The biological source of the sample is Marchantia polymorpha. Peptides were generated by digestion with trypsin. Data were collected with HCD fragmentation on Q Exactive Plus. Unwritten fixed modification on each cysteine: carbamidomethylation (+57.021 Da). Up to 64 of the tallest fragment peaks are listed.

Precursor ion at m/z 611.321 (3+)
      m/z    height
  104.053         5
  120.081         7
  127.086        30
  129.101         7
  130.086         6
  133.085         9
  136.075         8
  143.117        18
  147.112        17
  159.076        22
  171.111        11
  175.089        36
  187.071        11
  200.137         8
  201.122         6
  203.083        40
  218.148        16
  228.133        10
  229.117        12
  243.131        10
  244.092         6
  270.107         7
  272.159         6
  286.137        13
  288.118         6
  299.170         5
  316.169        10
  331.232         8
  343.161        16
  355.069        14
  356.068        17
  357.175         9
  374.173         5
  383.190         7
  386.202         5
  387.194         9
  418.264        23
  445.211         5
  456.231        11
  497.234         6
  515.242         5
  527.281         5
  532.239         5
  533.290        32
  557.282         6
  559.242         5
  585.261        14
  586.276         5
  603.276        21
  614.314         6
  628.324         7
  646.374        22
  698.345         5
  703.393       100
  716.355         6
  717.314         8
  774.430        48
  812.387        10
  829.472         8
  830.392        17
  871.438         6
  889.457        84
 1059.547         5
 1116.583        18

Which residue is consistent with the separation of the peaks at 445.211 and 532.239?
Spacing 87.028 -> serine (S), residue mass 87.032.

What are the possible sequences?
AMIESALGGIDAGLDSLAK
Posterior probability: 0.99

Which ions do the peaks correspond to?
- 104.053: immonium M
- 129.101: y1-H2O
- 130.086: y1-NH3
- 143.117: internal LG-CO
- 147.112: y1
- 159.076: internal SA
- 171.111: internal LG
- 175.089: a2
- 187.071: internal DA
- 200.137: y2-H2O
- 201.122: y2-NH3
- 203.083: b2
- 218.148: y2
- 228.133: internal LGG
- 229.117: internal ID
- 243.131: internal IE
- 244.092: internal DAG
- 270.107: internal ESA-H2O
- 272.159: internal SAL
- 286.137: internal GID
- 288.118: internal ESA
- 299.170: internal ALGG
- 316.169: b3
- 331.232: y3
- 343.161: internal GGID
- 357.175: internal GIDA
- 374.173: internal MIE
- 418.264: y4
- 445.211: b4
- 532.239: b5
- 533.290: y5
- 585.261: b6-H2O
- 603.276: b6
- 646.374: y6
- 698.345: b7-H2O
- 703.393: y7
- 716.355: b7
- 774.430: y8
- 812.387: b9-H2O
- 871.438: y9-H2O
- 889.457: y9
- 1116.583: y12

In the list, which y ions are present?
y1, y2, y3, y4, y5, y6, y7, y8, y9 and y12.